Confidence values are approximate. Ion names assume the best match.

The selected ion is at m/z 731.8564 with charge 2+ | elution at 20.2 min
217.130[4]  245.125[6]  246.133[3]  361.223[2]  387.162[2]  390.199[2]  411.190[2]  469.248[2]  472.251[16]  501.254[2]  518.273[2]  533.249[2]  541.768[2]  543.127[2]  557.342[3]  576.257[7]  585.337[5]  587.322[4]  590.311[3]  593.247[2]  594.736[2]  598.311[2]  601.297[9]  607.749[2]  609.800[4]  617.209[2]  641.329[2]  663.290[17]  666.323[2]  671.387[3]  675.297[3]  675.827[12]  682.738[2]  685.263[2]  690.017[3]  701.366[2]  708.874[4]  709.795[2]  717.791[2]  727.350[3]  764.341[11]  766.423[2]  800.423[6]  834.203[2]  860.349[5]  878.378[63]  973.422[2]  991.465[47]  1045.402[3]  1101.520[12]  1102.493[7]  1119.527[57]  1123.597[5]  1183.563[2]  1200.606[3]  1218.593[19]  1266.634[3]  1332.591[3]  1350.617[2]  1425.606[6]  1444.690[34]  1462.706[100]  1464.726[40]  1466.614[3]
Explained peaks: 390.199 [y3 +ENK], 576.257 [y5 +GE], 663.290 [y6 +S], 764.341 [y7 +T], 878.378 [y8 +N], 991.465 [y9 +I], 1119.527 [y10 +Q], 1218.593 [y11 +V], 609.800 [y11++], 472.251 [b4], 585.337 [b5 +I], 800.423 [b7 +NT], 1101.520 [y10-H2O], 1102.493 [y10-NH3], 1200.606 [y11-H2O], 601.297 [y11-NH3++], 1332.591 [y12-NH3], 666.323 [y12-H2O++], 557.342 [a5], 1462.706 [precursor]
Proposed sequence: IMVQINTSGEENK - very strong
Modifications: none
Error: -10.3 ppm
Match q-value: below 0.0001
Protein: Pyridoxal phosphate homeostasis protein (PDIGIT_LOCUS13197, A0A9W4UQ45)
Protein's organism: Periconia digitata
Observed mass: 1461.698 Da
Residues whose order the peaks leave open: I1-M2, G9-E10, E11-K13

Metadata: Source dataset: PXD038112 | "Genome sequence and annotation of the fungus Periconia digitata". The sample under study is from Periconia digitata. Sample details: strain: Y3 (CNCM I-4278); material: mycelium. Peptides were produced with trypsin as the protease. For these measurements the instrument was timsTOF Pro.